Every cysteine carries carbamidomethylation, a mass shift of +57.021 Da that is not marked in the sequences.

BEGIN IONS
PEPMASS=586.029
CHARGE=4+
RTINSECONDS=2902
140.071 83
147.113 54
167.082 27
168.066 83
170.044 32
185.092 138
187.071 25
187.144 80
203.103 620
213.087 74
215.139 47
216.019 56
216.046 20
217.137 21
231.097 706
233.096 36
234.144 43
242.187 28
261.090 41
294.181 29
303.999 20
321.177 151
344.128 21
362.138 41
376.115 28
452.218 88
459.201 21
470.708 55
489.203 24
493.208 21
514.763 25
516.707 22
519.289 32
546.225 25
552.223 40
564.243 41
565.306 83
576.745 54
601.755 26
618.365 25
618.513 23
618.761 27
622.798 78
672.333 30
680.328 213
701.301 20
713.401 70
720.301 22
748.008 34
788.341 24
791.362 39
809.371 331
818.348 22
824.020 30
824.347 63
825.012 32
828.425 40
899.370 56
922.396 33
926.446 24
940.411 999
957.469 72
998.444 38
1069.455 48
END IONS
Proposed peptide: VSESHTEEVVSEADSHVSGISR
Confidence: good, 90%
Modifications: none
Intensity explained: 7%
Bonds covered: 8 of 21
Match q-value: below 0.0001
From protein: Deoxynucleotidyltransferase terminal-interacting protein 2 (DNTTIP2, Q0P5H2)
Protein positions: 129-150
Taxon: Bos taurus
Order taken from the database: S2-E8, S11-E12, D14-H16, S18-R22
Peak labels: y10++ = 514.763, y5+ = 519.289, y6+ = 618.365, y12++ = 622.798, y13++ = 672.333, y21+++ = 748.008, b8+ = 899.370, y9+ = 957.469, b9+ = 998.444
Probable co-eluting peptide: TEMEDLMSSK, charge 2, m/z 585.76; its peaks: y1+ = 147.113, b2+ = 231.097, y2+ = 234.144, y3+ = 321.177, b3+ = 362.138, y4+ = 452.218, y5+ = 565.306, y6+ = 680.328, y7+ = 809.371, y8+ = 940.411, y9+ = 1069.455

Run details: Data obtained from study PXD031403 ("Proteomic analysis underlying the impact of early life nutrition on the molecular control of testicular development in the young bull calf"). Organism: Bos taurus. The sample: material: testes parenchyma. The digest was prepared with trypsin. Peptides were fragmented with HCD and the spectra were recorded on Q Exactive.